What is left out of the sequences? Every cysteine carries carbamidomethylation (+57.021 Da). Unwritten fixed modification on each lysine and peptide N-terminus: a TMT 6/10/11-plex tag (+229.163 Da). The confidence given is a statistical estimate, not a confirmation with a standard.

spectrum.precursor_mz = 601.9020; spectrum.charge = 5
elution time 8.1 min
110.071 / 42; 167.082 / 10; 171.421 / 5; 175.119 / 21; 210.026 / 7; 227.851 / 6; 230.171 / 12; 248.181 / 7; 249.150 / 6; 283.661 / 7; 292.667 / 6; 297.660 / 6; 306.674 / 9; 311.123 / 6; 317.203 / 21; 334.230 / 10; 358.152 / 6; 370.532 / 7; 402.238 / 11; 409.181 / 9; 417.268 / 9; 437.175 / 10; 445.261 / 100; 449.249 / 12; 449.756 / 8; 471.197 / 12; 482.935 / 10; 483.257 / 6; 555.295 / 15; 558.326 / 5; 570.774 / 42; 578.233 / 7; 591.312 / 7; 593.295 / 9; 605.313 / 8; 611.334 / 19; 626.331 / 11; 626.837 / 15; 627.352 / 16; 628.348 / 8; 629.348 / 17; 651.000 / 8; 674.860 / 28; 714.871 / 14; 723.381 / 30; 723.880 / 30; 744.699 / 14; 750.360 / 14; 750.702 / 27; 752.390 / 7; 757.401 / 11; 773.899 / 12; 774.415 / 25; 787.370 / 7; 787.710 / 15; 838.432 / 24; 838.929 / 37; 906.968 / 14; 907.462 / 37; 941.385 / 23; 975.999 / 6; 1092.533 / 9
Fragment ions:
m/z 175.119: y1
m/z 402.238: y3
m/z 627.352: y5
m/z 449.249: y7++
m/z 555.295: y9++
m/z 370.532: y9+++
m/z 626.331: y11++
m/z 674.860: y12++
m/z 723.381: y13++
m/z 773.899: y14++
m/z 838.432: y15++
m/z 906.968: y16++
m/z 750.360: y20+++
m/z 317.203: b1
m/z 445.261: b2
m/z 629.348: b4
m/z 757.401: b5
m/z 1092.533: y9-NH3
m/z 714.871: y13-NH3++
m/z 611.334: b4-H2O
m/z 417.268: a2
m/z 437.175: int. PSDH
m/z 110.071: immonium H
m/z 230.171: cleaved tag
m/z 626.837: y11++ 13C
m/z 723.880: y13++ 13C
m/z 838.929: y15++ 13C
Likeliest peptide: SQPSQPSDHHETPPAAPDRNPQNIR
Assignment confidence: confident
Alternatives: nothing close
Formula: C123[13C]4H198N41[15N]O43 | Theoretical neutral mass: 3004.4702 Da | Matched intensity: 59% | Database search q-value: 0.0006 | From protein: Neural cell adhesion molecule L1-like protein (CHL1, O00533) | Protein positions: 695-719

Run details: Taxonomy: Homo sapiens. Recorded for this sample: material: vitreous humor. The enzyme used for digestion was trypsin. The spectra come from Orbitrap Exploris 480, and fragmentation was by HCD.